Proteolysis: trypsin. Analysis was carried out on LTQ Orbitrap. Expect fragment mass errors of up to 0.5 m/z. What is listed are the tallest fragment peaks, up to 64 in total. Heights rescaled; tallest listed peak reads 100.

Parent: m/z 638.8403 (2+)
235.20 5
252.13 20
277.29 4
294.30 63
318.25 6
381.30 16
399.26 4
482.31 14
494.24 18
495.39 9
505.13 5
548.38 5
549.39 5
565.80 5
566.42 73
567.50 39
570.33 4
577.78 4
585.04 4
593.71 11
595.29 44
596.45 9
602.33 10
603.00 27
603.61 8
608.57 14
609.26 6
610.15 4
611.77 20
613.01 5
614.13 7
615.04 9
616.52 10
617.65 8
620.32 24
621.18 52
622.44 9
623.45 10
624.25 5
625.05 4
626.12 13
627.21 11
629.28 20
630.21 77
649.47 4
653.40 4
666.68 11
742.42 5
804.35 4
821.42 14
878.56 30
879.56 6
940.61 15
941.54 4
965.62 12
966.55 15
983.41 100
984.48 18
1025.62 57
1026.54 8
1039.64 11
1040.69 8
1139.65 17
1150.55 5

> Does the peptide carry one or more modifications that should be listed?
Yes, the peptide has a heavy SILAC label on R11.

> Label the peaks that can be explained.
y2 (294.30); y7 (821.42); y8 (878.56); y9 (1025.62); y10 (1139.65); y10++ (570.33); b2 (252.13); b3 (399.26); b9 (983.41); b2-NH3 (235.20); b3-H2O (381.30); b6-NH3 (649.47); b9-NH3 (966.55); parent-H2O++ (630.21); y8 M+1 (879.56); b9 M+1 (984.48); y9 M+1 (1026.54)

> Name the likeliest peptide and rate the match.
HNFGPITTDIR[Label:13C(6)]
Posterior probability: 99%